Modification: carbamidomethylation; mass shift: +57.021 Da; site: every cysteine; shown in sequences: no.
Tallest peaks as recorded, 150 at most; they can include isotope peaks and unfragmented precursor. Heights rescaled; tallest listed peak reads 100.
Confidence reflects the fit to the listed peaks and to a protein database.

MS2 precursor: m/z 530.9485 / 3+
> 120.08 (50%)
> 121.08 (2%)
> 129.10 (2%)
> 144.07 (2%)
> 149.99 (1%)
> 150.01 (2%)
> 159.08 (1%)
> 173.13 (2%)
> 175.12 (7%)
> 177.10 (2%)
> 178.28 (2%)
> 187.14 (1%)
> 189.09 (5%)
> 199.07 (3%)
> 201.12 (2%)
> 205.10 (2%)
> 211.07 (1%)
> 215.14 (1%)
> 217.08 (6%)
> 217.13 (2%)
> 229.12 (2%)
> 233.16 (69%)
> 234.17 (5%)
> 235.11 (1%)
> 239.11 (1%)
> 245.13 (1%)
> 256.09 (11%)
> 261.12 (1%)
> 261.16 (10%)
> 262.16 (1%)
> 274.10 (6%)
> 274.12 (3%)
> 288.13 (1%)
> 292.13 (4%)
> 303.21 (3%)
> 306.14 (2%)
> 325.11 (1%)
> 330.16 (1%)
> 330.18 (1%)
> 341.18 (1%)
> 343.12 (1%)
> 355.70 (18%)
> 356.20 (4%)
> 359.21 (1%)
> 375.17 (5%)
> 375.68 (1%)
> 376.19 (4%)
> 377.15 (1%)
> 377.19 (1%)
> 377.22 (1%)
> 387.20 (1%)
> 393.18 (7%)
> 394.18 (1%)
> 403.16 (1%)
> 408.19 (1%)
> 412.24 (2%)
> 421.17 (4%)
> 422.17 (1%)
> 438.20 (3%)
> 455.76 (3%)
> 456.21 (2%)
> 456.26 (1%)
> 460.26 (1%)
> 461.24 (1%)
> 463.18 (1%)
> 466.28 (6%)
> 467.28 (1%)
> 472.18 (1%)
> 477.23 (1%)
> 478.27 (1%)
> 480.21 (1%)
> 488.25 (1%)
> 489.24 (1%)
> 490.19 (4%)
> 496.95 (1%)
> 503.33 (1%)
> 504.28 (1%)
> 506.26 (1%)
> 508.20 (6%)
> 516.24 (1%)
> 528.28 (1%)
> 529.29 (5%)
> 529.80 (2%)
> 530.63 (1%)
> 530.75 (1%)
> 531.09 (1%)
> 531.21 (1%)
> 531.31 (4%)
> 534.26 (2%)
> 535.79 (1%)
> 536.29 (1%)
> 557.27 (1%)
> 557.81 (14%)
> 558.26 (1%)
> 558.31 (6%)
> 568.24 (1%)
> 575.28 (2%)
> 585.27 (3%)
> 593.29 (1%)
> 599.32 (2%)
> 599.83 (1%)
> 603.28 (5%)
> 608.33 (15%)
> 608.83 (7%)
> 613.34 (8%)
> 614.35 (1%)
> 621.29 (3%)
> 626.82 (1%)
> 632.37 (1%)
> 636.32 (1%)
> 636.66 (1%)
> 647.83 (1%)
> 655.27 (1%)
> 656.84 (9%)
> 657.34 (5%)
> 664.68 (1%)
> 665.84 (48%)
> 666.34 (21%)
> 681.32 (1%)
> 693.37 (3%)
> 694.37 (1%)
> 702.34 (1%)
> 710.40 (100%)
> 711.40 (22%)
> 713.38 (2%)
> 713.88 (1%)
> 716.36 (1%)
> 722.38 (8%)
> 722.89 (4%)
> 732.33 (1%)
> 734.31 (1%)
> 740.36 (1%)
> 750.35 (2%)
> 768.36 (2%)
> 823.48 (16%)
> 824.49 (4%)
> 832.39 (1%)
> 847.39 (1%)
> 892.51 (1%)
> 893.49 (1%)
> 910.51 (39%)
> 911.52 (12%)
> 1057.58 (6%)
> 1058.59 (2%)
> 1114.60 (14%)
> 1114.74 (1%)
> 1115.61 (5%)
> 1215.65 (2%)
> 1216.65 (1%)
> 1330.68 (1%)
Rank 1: FIDTGFSLPFYKR
P(correct): 99%
Close rivals: none close
Formula: C78H111N17O19; Calculated mass: 1589.8242 Da; Precursor mass error: -0.3 ppm; Explained intensity: 88%; Backbone bonds with an ion: 12 of 12; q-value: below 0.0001; Order not fixed by the main ion series: none
Matched peaks: y1 +R (175.12) | y2 +K (303.21) | y3 +Y (466.28) | y4 +F (613.34) | y5 +P (710.40) | y5(2+) (355.70) | y6 +L (823.48) | y6(2+) (412.24) | y7 +S (910.51) | y7(2+) (455.76) | y8 +F (1057.58) | y8(2+) (529.29) | y9 +G (1114.60) | y9(2+) (557.81) | y10 +T (1215.65) | y10(2+) (608.33) | y11 +D (1330.68) | y11(2+) (665.84) | y12(2+) +I (722.38) | b2 +FI (261.16) | b3 +D (376.19) | b4 +T (477.23) | b5 +G (534.26) | b6 +F (681.32) | b7 +S (768.36) | y5-NH3 (693.37) | y7-H2O (892.51) | y7-NH3 (893.49) | y10-H2O(2+) (599.32) | y11-H2O(2+) (656.84) | y12-H2O(2+) (713.38) | b5-H2O (516.24) | b7-H2O (750.35) | a2 (233.16) | a5 (506.26) | a7 (740.36) | internal TG (159.08) | internal SL-CO (173.13) | internal GF-CO (177.10) | internal DT-CO (189.09) | internal DT-H2O (199.07) | internal SL (201.12) | internal GF (205.10) | internal DT (217.08) | internal PF-CO (217.13) | internal ID (229.12) | internal FS (235.11) | internal PF (245.13) | internal DTG-H2O (256.09) | internal DTG (274.10) | internal GFS-H2O (274.12) | internal TGF-H2O (288.13) | internal GFS (292.13) | internal TGF (306.14) | internal IDT (330.16) | internal TGFS (393.18) | internal PFY (408.19) | internal DTGF (421.17) | internal PFYK (536.29) | F immonium (120.08) | F immonium M+1 (121.08) | a2 M+1 (234.17) | b2 M+1 (262.16) | y5(2+) M+1 (356.20) | b3 M+1 (377.19) | internal TGFS M+1 (394.18) | internal DTGF M+1 (422.17) | y7(2+) M+1 (456.26) | y3 M+1 (467.28) | y8(2+) M+1 (529.80) | y9(2+) M+1 (558.31) | y10-H2O(2+) M+1 (599.83) | y10(2+) M+1 (608.83) | y4 M+1 (614.35) | y11-H2O(2+) M+1 (657.34) | y11(2+) M+1 (666.34) | y5-NH3 M+1 (694.37) | y5 M+1 (711.40) | y12-H2O(2+) M+1 (713.88) | y12(2+) M+1 (722.89) | y6 M+1 (824.49) | y7 M+1 (911.52) | y8 M+1 (1058.59) | y9 M+1 (1115.61) | y10 M+1 (1216.65)

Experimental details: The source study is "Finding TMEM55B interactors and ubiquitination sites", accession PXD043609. The sample was taken from Homo sapiens. Experimental condition: strain: U2OS; material: cells; genotype: overexpression of TMEM55B-GFP; extract: GFP immunoprecipitation, gel bands. Cleavage enzyme: trypsin. The instrument was Orbitrap Fusion Lumos, and the fragmentation method was HCD.